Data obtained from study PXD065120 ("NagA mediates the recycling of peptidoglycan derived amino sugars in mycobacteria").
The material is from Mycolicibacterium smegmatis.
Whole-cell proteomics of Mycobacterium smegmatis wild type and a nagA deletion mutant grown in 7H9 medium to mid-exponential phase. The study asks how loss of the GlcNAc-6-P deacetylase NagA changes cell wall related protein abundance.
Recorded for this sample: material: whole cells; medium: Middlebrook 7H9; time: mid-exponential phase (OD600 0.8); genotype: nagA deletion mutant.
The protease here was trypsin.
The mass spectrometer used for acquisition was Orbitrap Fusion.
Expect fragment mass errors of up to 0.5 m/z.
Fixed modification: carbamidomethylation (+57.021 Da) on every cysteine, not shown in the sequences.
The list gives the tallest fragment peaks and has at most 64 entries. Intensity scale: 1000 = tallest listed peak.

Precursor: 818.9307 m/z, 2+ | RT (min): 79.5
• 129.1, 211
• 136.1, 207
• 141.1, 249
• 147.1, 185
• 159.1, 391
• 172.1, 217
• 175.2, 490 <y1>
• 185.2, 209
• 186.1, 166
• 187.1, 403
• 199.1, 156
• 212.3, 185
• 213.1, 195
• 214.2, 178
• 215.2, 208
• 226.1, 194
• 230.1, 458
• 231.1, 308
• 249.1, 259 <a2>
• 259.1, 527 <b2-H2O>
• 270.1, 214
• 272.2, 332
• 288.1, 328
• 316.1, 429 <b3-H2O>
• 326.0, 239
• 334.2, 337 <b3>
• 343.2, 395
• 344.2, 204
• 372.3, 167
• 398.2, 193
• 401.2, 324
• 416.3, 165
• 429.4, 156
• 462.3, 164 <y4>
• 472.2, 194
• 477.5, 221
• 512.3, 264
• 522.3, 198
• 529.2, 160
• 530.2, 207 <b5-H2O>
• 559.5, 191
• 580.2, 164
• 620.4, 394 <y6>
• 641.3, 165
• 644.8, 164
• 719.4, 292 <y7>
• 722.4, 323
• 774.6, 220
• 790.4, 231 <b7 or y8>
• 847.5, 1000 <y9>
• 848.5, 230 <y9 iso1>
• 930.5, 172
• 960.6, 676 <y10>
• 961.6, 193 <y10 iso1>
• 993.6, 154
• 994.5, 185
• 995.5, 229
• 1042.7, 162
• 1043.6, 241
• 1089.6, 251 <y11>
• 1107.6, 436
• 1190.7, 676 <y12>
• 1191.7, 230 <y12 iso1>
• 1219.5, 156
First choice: EFGITEIGAVSASTVR (99%)
Mods: none; Molecular formula: C71H117N19O25; Error: +0.0 ppm; Matched intensity: 38%; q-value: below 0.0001